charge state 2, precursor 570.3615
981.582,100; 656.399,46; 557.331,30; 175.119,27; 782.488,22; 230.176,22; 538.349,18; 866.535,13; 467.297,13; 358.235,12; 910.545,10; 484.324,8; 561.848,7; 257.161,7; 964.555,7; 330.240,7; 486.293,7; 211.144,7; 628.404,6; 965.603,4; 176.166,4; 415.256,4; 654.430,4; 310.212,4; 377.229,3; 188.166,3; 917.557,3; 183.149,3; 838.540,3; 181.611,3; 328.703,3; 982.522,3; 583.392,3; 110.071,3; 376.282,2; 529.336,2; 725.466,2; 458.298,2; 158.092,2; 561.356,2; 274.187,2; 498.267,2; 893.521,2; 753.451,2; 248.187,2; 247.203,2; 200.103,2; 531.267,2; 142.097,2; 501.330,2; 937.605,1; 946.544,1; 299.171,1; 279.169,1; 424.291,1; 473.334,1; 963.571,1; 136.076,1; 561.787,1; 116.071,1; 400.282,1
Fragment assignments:
y1 +R: 175.119
y2 +V: 274.187
y4 +PL: 484.324
y5 +V: 583.392
y6 +A: 654.430
y7 +A: 725.466
y8 +G: 782.488
b1 +[+229.1629]-Q: 358.235
b2 +G: 415.256
b3 +A: 486.293
b4 +A: 557.331
b5 +V: 656.399
b6 +P: 753.451
b7 +L: 866.535
b8 +V: 965.603
y1-17: 158.092
y2-17: 257.161
y4-17: 467.297
a1: 330.240
a3: 458.298
a4: 529.336
a5: 628.404
a7: 838.540
a8: 937.605
parent-18^2+: 561.356
parent-17^2+: 561.848
PL-28 internal: 183.149
GAA internal: 200.103
PL internal: 211.144
GAAV internal: 299.171
VPL internal: 310.212
Best candidate: [+229.1629]-QGAAVPLVR (0.99)
Chemical formula: C48[13C]4H91N14[15N]O13 | Calculated mass: 1138.7025 Da | Intensity explained: 55% | Bonds covered: 8 of 8 | Species: Escherichia coli | Cleavage: one end was not made by the enzyme | Residues whose order the peaks leave open: none

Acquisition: Taxon: Escherichia coli. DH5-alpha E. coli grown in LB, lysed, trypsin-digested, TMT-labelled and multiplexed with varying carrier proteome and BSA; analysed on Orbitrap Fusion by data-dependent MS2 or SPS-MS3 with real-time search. Experimental condition: strain: DH5-alpha; material: cell lysate digest; medium: LB broth. Proteins were cut into peptides with trypsin. Note that the data were acquired on Orbitrap Fusion with HCD fragmentation.